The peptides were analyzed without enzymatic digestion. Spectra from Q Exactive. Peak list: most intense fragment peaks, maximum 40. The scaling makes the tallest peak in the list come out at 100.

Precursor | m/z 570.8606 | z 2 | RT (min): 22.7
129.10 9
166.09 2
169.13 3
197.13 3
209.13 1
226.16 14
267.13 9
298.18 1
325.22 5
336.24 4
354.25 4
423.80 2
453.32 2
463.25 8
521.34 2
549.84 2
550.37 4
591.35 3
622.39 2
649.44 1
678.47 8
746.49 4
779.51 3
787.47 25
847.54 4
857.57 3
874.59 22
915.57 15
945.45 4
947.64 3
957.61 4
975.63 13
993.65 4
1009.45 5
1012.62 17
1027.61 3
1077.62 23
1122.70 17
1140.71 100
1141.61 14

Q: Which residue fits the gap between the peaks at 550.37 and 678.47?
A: The interval measures 128.10 and matches lysine (K), residue mass 128.09.

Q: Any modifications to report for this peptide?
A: No, none.

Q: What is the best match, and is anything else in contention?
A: KPKPVKPVTF
Est. probability: 99%

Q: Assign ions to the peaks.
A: y1 166.09; y2 267.13; y4 463.25; y5 591.35; y7 787.47; y8 915.57; y9 1012.62; b2 226.16; b3 354.25; b5 550.37; b6 678.47; b8 874.59; b9 975.63; b2-NH3 209.13; b3-H2O 336.24; b9-H2O 957.61; a9 947.64; parent 1140.71; internal-PV-CO 169.13; internal-PV 197.13; internal-PVT 298.18; internal-KPV 325.22; internal-KPVK 453.32; internal-PVKPV 521.34; internal-PVKPVT 622.39

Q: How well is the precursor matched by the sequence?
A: The m/z should be 570.8606 in theory, so the error is 0.0 ppm.

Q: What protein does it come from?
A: CDK-activating kinase assembly factor MAT1 (MNAT1, P51948), residues 214 to 223.

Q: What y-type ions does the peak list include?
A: y1, y2, y4, y5, y7, y8 and y9.

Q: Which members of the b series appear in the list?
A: b2, b3, b5, b6, b8 and b9.